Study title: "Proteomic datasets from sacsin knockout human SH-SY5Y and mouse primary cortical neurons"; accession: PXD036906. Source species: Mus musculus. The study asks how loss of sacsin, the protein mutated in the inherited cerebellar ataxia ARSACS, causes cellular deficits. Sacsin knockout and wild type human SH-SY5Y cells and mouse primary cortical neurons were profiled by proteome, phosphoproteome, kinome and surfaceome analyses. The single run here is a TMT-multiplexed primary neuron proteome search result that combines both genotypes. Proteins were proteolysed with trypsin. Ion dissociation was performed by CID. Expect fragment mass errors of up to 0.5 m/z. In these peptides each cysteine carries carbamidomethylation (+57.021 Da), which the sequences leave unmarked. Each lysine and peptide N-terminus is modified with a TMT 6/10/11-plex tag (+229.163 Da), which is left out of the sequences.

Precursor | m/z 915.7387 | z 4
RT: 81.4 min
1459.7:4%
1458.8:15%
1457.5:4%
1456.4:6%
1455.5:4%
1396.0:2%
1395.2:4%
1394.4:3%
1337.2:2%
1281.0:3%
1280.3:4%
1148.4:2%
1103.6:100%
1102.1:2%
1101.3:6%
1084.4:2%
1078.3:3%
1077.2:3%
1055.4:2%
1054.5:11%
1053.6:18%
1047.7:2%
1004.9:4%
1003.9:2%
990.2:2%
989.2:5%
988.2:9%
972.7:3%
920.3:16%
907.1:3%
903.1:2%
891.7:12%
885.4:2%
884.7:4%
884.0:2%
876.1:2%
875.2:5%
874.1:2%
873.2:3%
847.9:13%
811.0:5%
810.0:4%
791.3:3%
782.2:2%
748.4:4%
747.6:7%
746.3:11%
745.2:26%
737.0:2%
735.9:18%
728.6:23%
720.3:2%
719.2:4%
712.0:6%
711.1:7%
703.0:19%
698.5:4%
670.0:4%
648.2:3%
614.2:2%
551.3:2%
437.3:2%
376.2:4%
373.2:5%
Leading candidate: INNAHTIGCNAVSWAPAVVPGSLIDQPSGQK
How sure: probable, 90%
Precursor error: -1.1 ppm | Cleavages seen: 11 of 30 | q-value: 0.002 | Protein: Protein SEC13 homolog (Sec13, Q9D1M0) | Protein positions: 145-175 | Protein's organism: Mus musculus | Observed mass: 3658.926 Da | Residues whose order the peaks leave open: I1-S13, W14-A15, P16-A17, P20-L23, S28-Q30
Annotated peaks:
| m/z | ion |
|---|---|
| 373.2 | y5²⁺ |
| 376.2 | y1 |
| 648.2 | y4 |
| 728.6 | y12²⁺ |
| 745.2 | y5 |
| 746.3 | y5+i |
| 791.3 | b13²⁺ |
| 873.2 | y6 |
| 920.3 | b15²⁺ |
| 988.2 | y7 |
| 989.2 | y7+i |
| 1003.9 | b17²⁺ |
| 1053.6 | b18²⁺ |
| 1101.3 | y8 |
| 1103.6 | b19²⁺ |
| 1280.3 | b23²⁺ |
| 1455.5 | y12 |